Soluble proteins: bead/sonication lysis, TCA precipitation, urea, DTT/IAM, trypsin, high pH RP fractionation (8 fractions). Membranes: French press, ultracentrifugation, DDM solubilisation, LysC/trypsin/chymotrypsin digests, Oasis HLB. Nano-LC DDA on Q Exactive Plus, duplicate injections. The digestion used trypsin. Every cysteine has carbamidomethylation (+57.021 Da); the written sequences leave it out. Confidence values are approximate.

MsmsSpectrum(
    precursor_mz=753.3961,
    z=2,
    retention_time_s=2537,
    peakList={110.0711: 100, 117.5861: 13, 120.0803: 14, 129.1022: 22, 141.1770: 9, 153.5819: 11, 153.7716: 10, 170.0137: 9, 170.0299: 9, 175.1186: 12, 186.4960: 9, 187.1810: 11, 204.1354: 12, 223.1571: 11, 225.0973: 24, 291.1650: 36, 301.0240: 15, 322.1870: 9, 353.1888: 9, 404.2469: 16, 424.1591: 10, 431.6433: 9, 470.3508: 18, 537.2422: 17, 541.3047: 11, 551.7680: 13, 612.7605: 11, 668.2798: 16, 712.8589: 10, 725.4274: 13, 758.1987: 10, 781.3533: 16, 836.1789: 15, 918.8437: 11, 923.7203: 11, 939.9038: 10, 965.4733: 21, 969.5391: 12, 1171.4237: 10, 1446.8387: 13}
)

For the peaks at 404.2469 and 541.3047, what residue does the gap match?
The gap equals 137.0578 and corresponds to histidine (H), which has a residue mass of 137.0589.

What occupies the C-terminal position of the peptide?
K, that is, lysine.

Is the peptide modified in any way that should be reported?
No reportable modification.

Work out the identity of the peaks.
204.1354: y2, 291.1650: y3, 404.2469: y4, 541.3047: y5, 725.4274: y7, 969.5391: y9, 537.2422: b5, 668.2798: b6, 781.3533: b7, 965.4733: b9, 551.7680: b10^2+, 129.1022: y1-H2O, 322.1870: int LAH, 110.0711: Imm-H

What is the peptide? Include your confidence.
#1 LDNGHMILAHISGK	near certain

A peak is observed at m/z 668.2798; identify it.
m/z 668.2798, ion b6, the first 6 residues (LDNGHM), charge 1+.

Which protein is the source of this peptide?
Translation initiation factor IF-1 (infA, A0A0K2GAM5), residues 26 to 39.

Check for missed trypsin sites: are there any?
No missed cleavages.

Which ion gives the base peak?
Ion Imm-H is the peak at m/z 110.0711: the immonium ion of histidine.